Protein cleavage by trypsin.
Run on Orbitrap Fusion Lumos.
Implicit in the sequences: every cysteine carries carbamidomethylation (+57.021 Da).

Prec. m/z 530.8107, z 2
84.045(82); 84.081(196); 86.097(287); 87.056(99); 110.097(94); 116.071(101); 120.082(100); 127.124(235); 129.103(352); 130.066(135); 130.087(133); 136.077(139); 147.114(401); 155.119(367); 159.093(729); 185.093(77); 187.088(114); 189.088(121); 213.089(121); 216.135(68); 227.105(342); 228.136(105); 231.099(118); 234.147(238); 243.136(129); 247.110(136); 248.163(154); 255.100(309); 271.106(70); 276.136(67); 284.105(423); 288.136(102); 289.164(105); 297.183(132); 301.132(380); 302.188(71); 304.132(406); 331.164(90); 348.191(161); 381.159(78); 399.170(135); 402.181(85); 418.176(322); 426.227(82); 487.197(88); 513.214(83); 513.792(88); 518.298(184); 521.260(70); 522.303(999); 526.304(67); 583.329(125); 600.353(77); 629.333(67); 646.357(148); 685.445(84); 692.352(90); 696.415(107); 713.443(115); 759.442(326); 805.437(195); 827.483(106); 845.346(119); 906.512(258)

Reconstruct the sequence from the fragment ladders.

Neutral precursor mass: 1059.607 Da, from m/z 530.8107 at charge 2+.

y series, read from the C-terminus, beginning at water plus a proton (19.018):
y1 147.114: +128.096 = K
y2 234.147: +87.033 = S
y3 348.191: +114.044 = N
y5 518.298: +170.107 = possibly A + V, or G + L/I
y6 646.357: +128.059 = Q
y7 759.442: +113.085 = L/I
y8 906.512: +147.070 = F
Delta mass, final y ion to intact peptide (MH+): 154.10 = K with the terminal +26.02

The b ladder begins at 1.007 (a proton) and is read from the N-terminus:
b1 155.119: +154.112 = K with the terminal +26.02
b2 302.188: +147.069 = F
b(n) 600.353: +298.165 = an unassigned stretch
b(n) 713.443: +113.090 = L/I
b(n) 827.483: +114.040 = N
Mass difference, last b ion to MH+ minus H2O: 215.12 = possibly K + S

Across the two ladders, b 600.353 to the complement of y 518.298: 57.03 = G

The peptide in the match is (+26)-KFLQGINSK, at 1059.608 Da by calculation. The masses do not tell L from I, so that choice is not read from the ladders.

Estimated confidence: 0.90
Explained peaks: imm Q-NH3 84.045; imm K-NH3 84.081; imm L/I 86.097; imm N 87.056; imm F 120.082; a1 127.124; y1-H2O 129.103; y1-NH3 130.087; y1 147.114; b1 155.119; y2-H2O 216.135; int. IN 228.136; y2 234.147; b2 302.188; y3-NH3 331.164; y3 348.191; y5 518.298; prec-NH3(2+) 522.303; b4-NH3 526.304; b5-NH3 583.329; b5 600.353; y6-NH3 629.333; y6 646.357; a6 685.445; b6-NH3 696.415; b6 713.443; y7 759.442; b7 827.483; y8 906.512